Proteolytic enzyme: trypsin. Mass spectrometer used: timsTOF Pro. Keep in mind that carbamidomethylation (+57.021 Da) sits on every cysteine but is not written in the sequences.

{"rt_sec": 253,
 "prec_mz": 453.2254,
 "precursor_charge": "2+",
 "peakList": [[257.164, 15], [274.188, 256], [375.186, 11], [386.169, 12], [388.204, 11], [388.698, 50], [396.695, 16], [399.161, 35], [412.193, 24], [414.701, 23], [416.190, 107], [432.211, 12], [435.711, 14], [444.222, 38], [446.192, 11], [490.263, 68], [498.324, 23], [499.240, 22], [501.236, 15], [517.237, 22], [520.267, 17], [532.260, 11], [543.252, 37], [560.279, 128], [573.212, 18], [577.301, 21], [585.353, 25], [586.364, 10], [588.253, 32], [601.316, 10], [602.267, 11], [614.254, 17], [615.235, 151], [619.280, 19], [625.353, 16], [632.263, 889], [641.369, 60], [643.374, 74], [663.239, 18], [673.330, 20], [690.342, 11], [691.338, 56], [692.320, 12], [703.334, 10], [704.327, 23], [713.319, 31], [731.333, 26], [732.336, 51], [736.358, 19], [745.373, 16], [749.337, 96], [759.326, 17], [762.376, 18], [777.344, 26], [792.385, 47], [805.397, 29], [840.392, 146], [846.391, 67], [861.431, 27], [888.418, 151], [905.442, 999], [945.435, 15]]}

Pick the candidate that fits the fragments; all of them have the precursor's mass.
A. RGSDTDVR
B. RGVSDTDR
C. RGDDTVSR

Chosen: A (RGSDTDVR).

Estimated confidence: near certain
Identified fragments:
* 257.164 = y2-NH3
* 274.188 = y2
* 399.161 = b4-NH3
* 416.190 = b4
* 444.222 = p-H2O^2
* 490.263 = y4
* 517.237 = b5
* 614.254 = b6-H2O
* 615.235 = b6-NH3
* 632.263 = b6
* 692.320 = y6
* 703.334 = a7
* 713.319 = b7-H2O
* 731.333 = b7
* 749.337 = y7
* 905.442 = p